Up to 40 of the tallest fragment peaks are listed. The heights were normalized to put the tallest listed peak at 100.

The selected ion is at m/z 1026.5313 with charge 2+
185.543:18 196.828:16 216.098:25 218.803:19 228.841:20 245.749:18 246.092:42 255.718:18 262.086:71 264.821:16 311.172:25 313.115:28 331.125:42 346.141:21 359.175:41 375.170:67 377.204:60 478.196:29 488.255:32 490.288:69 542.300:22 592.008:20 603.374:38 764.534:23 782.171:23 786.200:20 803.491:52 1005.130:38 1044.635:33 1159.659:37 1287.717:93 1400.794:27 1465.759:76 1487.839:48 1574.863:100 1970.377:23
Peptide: DSQFSSLQDQLSLLLTEK (firm, 99%)
Elemental formula: C89H146N22O33
Precursor error: +2.8 ppm
Share of listed intensity explained: 50%
From protein: MAP-homologous protein 1 (MHP1, P43638)
Protein's organism: Saccharomyces cerevisiae
Precursor neutral mass: 2051.048 Da
Explained peaks:
y3 +TEK 377.204
y4 +L 490.288
y5 +L 603.374
y7 +SL 803.491
y9 +QL 1044.635
y10 +D 1159.659
y11 +Q 1287.717
y12 +L 1400.794
y13 +S 1487.839
y14 +S 1574.863
b3 +DSQ 331.125
b4 +F 478.196
b3-18 313.115
int(SQ) 216.098

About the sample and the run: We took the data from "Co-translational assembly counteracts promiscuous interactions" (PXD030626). Source organism: Saccharomyces cerevisiae. Protease for the digest: trypsin. Source instrument: Orbitrap Fusion Lumos. Where isotope peaks gave a fragment's charge, it was converted to its singly charged m/z.